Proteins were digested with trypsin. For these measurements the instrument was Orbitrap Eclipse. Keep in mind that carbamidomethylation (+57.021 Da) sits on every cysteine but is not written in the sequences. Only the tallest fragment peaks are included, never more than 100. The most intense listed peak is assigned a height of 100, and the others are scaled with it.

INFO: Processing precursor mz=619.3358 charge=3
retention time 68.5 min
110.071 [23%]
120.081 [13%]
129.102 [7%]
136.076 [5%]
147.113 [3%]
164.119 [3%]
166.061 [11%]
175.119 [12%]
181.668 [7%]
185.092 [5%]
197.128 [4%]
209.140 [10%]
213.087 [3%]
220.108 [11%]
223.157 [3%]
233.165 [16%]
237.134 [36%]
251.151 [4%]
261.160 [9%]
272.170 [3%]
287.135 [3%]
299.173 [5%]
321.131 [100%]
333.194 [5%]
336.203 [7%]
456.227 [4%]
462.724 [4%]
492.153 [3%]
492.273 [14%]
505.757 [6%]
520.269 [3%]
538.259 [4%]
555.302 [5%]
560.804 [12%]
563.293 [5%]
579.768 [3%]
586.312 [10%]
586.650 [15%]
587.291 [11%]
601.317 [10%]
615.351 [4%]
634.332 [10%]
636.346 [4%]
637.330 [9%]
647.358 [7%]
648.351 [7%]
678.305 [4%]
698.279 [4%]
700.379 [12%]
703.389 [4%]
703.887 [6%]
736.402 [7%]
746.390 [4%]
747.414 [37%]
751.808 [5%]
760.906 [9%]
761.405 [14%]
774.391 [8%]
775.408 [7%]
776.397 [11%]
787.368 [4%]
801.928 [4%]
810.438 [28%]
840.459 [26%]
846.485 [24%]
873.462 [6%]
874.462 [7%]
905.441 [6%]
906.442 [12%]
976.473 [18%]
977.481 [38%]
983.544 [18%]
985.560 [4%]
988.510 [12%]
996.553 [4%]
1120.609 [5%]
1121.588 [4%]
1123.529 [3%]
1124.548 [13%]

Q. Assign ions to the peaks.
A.
y(1): 175.119
y(2): 272.170
y(4): 563.293
y(5): 634.332
y(6): 747.414
y(7): 846.485
y(8): 983.544
y(8)++: 492.273
y(9): 1120.609
y(9)++: 560.804
y(12)++: 703.389
y(13)++: 760.906
y(14)++: 810.438
y(15)+++: 586.312
b(2): 237.134
b(3): 336.203
b(7): 736.402
b(8): 873.462
b(9)++: 505.757
b(10)++: 555.302
b(12)++: 647.358
y(14)-NH3++: 801.928
a(2): 209.140
H immonium: 110.071
Y immonium: 136.076
y(15)+++ isotope: 586.650
y(12)++ isotope: 703.887
y(13)++ isotope: 761.405

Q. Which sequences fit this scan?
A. {"VHVDTALHHVLAQYPR": "99%"}